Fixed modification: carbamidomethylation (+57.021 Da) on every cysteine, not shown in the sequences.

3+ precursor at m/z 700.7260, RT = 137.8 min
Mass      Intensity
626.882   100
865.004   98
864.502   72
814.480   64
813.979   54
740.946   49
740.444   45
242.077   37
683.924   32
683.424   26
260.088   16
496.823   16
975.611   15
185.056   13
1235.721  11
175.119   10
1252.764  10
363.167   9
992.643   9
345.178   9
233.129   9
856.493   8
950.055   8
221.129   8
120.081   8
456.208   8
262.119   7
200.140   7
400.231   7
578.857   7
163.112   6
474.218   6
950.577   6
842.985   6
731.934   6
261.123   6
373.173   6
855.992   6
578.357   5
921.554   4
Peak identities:
175.119: y1 +R
400.231: y3 +PQ
992.643: y8
496.823: y8++
578.357: y9++ +Y
1252.764: y10 +P
626.882: y10++
683.424: y11++ +L
740.444: y12++ +N
813.979: y13++ +F
864.502: y14++ +T
260.088: b3 +DSG
373.173: b4 +L
474.218: b5 +T
975.611: y8-NH3
1235.721: y10-NH3
731.934: y12-NH3++
855.992: y14-NH3++
185.056: b2-H2O
242.077: b3-H2O
456.208: b5-H2O
345.178: a4
233.129: int. PY-CO
261.123: int. PY
262.119: int. FN
363.167: int. TFN
120.081: F immonium
578.857: y9++ iso1
683.924: y11++ iso1
740.946: y12++ iso1
814.480: y13++ iso1
856.493: y14-NH3++ iso1
865.004: y14++ iso1
Ranked matches:
1) DSGLTFNLPYPLILRPQR, 99%
Molecular formula: C97H154N26O26
Explained intensity: 95%
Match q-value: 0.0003
Source protein: Cytosolic phospholipase A2 (PLA2G4A, P47712)
Protein positions: 549-566
Organism: Homo sapiens
Measured neutral mass: 2099.156 Da
Specificity: one end was not made by the enzyme
Order not shown by the fragments: D1-G3, P11-R15, P16-Q17

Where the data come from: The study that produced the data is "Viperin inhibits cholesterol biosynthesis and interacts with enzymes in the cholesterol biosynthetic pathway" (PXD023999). Material from Homo sapiens was analysed. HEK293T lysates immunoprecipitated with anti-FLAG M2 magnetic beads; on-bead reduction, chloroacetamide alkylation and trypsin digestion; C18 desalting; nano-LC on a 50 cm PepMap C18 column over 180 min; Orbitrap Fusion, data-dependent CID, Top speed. Recorded for this sample: strain: HEK293T; material: cells; genotype: 3x-FLAG-viperin overexpression; treatment: anti-FLAG pull-down; extract: anti-FLAG immunoprecipitation. The proteins underwent trypsin digestion. Fragment spectra were generated by HCD and measured on Orbitrap Fusion.